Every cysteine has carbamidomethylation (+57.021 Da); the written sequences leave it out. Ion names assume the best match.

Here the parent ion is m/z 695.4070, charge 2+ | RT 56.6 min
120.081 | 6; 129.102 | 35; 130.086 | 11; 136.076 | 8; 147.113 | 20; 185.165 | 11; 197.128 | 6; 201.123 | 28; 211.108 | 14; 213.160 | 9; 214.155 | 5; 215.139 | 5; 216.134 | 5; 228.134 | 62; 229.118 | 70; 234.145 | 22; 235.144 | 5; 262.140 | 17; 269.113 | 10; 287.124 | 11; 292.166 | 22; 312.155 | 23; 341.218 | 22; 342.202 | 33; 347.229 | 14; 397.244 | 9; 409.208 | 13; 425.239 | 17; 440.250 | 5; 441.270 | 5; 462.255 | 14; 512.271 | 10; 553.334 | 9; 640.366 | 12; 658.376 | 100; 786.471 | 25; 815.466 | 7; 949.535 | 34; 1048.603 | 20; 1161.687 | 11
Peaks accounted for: 147.113 y1+ | 234.145 y2+ | 347.229 y3+ | 462.255 y4+ | 658.376 y6+ | 786.471 y7+ | 949.535 y8+ | 1048.603 y9+ | 1161.687 y10+ | 229.118 b2+ | 342.202 b3+ | 441.270 b4+ | 129.102 y1-H2O+ | 130.086 y1-NH3+ | 216.134 y2-H2O+ | 640.366 y6-H2O+ | 211.108 b2-H2O+ | 201.123 a2+ | 185.165 internal-IV-CO | 197.128 internal-PV | 213.160 internal-IV | 292.166 internal-YK | 312.155 internal-PVD | 425.239 internal-PVDL | 440.250 internal-KPVD | 512.271 internal-PVDLS | 136.076 imm. Y
Top candidate: VQ[Deamidated]IVYKPVDLSK 85% or VQIVYKPVDLSK at M+1 15%
The extra dalton could be deamidation or an isotope peak.
PTMs: deamidation on Q2; Precursor error: +5.7 ppm; Explained intensity: 76%; From protein: Microtubule-associated protein tau (MAPT, P10636); Protein positions: 623-634; Taxon: Homo sapiens; Residues whose order the peaks leave open: V1-Q2, P7-V8

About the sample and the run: organism=Homo sapiens. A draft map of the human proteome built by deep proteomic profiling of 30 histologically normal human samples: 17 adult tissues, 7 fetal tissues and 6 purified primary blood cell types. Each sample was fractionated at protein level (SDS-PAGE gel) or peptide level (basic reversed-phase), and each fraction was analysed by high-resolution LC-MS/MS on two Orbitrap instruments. Recorded for this sample: clinical group: histologically normal; time: fetal; material: brain; extract: basic reversed-phase peptide fractionation; method: basic reversed-phase fractionation, LTQ Orbitrap Elite; fraction: 18. Note that fragmentation was by HCD.